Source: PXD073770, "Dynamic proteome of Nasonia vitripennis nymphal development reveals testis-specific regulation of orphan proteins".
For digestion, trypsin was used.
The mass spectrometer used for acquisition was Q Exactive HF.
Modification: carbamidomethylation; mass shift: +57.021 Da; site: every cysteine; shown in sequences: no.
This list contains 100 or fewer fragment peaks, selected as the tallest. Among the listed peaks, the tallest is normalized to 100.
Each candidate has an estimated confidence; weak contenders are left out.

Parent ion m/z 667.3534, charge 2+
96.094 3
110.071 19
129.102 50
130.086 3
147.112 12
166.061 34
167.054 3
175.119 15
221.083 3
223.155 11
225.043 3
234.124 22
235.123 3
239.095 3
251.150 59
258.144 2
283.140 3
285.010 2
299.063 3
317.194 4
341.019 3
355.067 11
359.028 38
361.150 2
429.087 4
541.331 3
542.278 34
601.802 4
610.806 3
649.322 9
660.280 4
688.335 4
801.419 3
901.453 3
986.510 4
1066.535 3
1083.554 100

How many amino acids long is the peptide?
Its length is 12 residues.

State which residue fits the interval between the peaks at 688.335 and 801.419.
Taking the difference yields 113.084, in agreement with leucine or isoleucine (L/I), residue mass 113.084.

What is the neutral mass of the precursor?
The value is 1332.692 Da, the product of (m/z − 1.00728) and 2.

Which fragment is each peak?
[(110.071, "immonium H"), (175.119, "y1+"), (223.155, "a2+"), (251.150, "b2+"), (283.140, "internal-PGQ"), (317.194, "y3+"), (542.278, "y10++"), (601.802, "y11-H2O++"), (610.806, "y11++"), (688.335, "y6+"), (801.419, "y7+"), (986.510, "y9+"), (1066.535, "y10-NH3+"), (1083.554, "y10+")]

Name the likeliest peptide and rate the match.
IHPGQIQQDAAR [very strong, 99%]

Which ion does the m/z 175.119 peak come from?
The signal at m/z 175.119 corresponds to y1+, namely the last residue (R), charge 1+.

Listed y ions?
y1, y3, y6, y7, y9, y10 and y11.

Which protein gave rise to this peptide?
Uncharacterized protein (A0A7M7H9V9), residues 1554 to 1565.